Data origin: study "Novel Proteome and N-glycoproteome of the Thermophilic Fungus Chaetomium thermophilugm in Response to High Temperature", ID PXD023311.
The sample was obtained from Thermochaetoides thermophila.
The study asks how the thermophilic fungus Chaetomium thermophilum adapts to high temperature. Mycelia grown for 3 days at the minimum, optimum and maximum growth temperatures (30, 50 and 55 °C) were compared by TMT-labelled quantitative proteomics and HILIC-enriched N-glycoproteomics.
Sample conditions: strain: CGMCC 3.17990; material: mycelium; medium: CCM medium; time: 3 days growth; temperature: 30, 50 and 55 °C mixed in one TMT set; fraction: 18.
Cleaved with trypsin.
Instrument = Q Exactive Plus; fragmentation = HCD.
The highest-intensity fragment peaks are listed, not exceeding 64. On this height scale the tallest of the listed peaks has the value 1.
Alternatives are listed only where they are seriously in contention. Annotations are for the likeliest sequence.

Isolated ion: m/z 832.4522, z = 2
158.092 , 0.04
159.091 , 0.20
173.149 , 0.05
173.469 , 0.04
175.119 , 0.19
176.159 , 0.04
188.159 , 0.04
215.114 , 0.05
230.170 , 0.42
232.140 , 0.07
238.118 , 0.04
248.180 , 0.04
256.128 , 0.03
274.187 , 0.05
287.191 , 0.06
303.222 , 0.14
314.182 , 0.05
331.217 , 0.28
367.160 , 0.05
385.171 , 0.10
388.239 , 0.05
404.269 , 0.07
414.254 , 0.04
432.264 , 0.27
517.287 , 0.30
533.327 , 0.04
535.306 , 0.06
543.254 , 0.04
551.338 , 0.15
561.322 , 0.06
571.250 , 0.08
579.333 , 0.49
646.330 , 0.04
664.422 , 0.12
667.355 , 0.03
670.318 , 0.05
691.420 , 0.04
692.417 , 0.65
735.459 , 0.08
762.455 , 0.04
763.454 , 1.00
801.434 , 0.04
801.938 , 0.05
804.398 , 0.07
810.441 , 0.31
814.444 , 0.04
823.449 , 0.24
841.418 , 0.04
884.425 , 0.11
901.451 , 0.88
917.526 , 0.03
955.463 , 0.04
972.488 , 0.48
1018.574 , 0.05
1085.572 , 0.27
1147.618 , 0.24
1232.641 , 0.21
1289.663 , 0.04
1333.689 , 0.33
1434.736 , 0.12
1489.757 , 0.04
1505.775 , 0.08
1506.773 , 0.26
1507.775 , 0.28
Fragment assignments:
mz,ion
175.119,y1
232.140,y2
517.287,y4
646.330,y5
804.398,y7
901.451,y8
972.488,y9
1085.572,y10
1232.641,y11
331.217,b1
432.264,b2
579.333,b3
692.417,b4
763.454,b5
917.526,b7
1018.574,b8
1147.618,b9
1333.689,b10
158.092,y1-17
215.114,y2-17
314.182,y3-17
884.425,y8-17
955.463,y9-17
414.254,b2-18
561.322,b3-18
303.222,a1
404.269,a2
551.338,a3
664.422,a4
735.459,a5
823.449,prec-18^2
238.118,int. PGT-18
256.128,int. PGT
385.171,int. PGTE
571.250,int. PGTEW
670.318,int. PGTEWV
159.091,imm W
230.170,whole tag
Interpretation: [TMT6plex]-TTFLAPGTEWVGR
Certainty: 99%
Other possibilities: -
Molecular formula: C74[13C]4H119N18[15N]O21; Calculated mass: 1662.8932 Da; Precursor error: -2.0 ppm; Explained intensity: 80%; Source protein: Glutamate pyruvate transaminase (CTHT_0044020, G0S8Z8); Precursor neutral mass: 1662.890 Da; Order not fixed by the main ion series: none